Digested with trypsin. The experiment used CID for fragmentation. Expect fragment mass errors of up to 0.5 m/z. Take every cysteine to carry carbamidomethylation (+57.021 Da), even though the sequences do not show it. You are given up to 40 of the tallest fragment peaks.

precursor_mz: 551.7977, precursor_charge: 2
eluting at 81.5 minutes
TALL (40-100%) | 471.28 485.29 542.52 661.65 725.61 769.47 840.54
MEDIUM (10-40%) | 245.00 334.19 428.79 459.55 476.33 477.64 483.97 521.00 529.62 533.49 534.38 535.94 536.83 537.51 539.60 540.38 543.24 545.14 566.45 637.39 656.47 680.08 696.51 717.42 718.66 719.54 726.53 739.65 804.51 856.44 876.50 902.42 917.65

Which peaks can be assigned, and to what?
mz,ion
334.19,y3 +AED
876.50,y7
656.47,b5
769.47,b6 +L
840.54,b7 +A
485.29,b8++ +E
542.52,precursor-H2O++

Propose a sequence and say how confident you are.
1) LLRSWLAED 98%

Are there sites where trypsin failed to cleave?
1 missed, following R3.

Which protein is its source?
Flagellar M-ring protein (fliF, P23447), residues 528 to 536.